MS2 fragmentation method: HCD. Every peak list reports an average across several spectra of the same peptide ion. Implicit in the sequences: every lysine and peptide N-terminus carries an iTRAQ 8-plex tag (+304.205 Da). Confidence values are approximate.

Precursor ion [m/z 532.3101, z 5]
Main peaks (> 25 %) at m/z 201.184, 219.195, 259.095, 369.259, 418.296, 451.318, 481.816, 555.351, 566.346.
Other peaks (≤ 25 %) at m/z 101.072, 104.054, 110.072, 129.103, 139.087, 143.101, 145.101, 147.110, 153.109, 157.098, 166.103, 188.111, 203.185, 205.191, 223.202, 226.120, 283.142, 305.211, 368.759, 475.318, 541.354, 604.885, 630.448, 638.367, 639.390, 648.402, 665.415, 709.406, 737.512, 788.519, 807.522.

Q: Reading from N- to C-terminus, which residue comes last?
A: The residue is lysine (K).

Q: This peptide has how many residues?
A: The peptide is 16 residues long.

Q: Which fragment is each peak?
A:
- y1, 451.318
- y2, 566.346
- y3, 665.415
- b1, 737.512
- b1^2, 369.259
- b3^2, 481.816
- b4^2, 555.351
- b5^2, 604.885
- b6^2, 648.402
- b6-H2O^2, 639.390
- int(PQ), 226.120
- int(PGQ), 283.142
- imm. Q, 101.072
- imm. M, 104.054
- tag ion, 305.211

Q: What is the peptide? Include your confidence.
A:
1. KPQFVSPGQMGNIVDK, firm, 99%

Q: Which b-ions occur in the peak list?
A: b1, b3, b4, b5 and b6.

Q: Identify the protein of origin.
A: 2-dehydro-3-deoxyphosphooctonate aldolase (kdsA, P0A715), residues 139 to 154.

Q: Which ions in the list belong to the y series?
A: y1, y2 and y3.

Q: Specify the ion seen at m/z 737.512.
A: It is b1 at m/z 737.512: the first residue (K), charge 1+.